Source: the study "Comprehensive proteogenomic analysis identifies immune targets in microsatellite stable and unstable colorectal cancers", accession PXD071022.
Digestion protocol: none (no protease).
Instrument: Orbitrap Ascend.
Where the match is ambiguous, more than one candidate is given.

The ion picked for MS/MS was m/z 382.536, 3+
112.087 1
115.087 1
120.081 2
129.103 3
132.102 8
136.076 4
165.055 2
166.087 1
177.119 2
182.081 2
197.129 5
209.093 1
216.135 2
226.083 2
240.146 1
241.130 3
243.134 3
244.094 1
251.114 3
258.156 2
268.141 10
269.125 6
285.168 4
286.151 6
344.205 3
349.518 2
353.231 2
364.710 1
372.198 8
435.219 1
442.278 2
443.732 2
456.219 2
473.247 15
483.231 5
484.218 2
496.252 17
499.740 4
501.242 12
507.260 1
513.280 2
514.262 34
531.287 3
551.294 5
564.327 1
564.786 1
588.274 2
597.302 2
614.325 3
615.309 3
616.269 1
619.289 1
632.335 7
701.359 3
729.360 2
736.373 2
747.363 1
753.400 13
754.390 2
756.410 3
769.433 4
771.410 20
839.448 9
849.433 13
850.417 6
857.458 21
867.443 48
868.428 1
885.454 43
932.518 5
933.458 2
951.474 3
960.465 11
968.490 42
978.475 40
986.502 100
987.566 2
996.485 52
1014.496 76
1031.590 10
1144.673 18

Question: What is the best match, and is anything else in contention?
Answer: ERIDTRNEL - secure, 99%

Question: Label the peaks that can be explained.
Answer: R-17 immonium 112.087; y1 132.102; int. NE-18 226.083; y2-18 243.134; int. NE 244.094; a2 258.156; b2-18 268.141; b2-17 269.125; b2 286.151; int. TRN 372.198; b4-18 496.252; int. TRNE 501.242; y4-18 513.280; b4 514.262; y4 531.287; b5-18 597.302; y5-18 614.325; b5 615.309; y5 632.335; y6 747.363; b6-18 753.400; b6-17 754.390; b6 771.410; a7 857.458; b7-18 867.443; b7-17 868.428; b7 885.454; a8 986.502; b8-18 996.485; b8 1014.496

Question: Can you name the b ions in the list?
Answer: b2, b4, b5, b6, b7 and b8.

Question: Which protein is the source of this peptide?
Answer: Endoplasmic reticulum chaperone BiP (HSPA5, P11021), residues 557 to 565.